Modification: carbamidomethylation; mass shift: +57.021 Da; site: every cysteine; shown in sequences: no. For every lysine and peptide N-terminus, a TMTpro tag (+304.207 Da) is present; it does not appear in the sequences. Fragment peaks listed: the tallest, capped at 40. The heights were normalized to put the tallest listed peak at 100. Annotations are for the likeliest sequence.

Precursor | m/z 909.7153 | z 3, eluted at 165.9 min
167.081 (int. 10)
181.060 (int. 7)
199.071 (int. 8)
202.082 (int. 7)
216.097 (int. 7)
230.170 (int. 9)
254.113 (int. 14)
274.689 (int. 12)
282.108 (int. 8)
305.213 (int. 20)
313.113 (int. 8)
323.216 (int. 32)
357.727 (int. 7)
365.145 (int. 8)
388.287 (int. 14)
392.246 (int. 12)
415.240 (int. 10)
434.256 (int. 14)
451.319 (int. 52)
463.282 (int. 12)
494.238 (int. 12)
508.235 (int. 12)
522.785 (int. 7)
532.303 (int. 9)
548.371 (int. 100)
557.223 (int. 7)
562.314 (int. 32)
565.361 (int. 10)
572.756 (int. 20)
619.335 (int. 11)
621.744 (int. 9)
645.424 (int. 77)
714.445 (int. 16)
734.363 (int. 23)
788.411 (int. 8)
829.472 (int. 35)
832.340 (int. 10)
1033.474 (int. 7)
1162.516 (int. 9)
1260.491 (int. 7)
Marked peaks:
202.082	int. NS
216.097	int. SQ
274.689	y2++
305.213	cleaved tag
323.216	y3++
357.727	y4-H3PO4++
392.246	b1+
415.240	y5-H3PO4++
451.319	y1+
463.282	b2+
522.785	y7-H3PO4++
532.303	b3-H3PO4+
548.371	y2+
619.335	b4-H3PO4+
645.424	y3+
714.445	y4-H3PO4+
734.363	b5-H3PO4+
829.472	y5-H3PO4+
832.340	b5+
1260.491	b9-H3PO4+
Best candidate: SAS[+79.9663]SDTS[+79.9663]EELNSQDS[+79.9663]PPK
ID confidence: toss-up, 40%
Also possible: SAS[+79.9663]SDT[+79.9663]SEELNSQDS[+79.9663]PPK (long shot, 30%); SASS[+79.9663]DTS[+79.9663]EELNSQDS[+79.9663]PPK (long shot, 15%); SASS[+79.9663]DT[+79.9663]SEELNSQDS[+79.9663]PPK (long shot, 10%)
Too few site-determining ions to place the modification firmly.
Taxon: Homo sapiens; Precursor neutral mass: 2726.124 Da

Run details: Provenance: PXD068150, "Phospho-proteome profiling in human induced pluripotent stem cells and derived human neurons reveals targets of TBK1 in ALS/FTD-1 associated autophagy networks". In terms of species, the sample is from Homo sapiens. Sample details: method: TMTpro 18-plex, Orbitrap HCD MS2. The peptides come from proteins digested with trypsin. Dissociation method: HCD.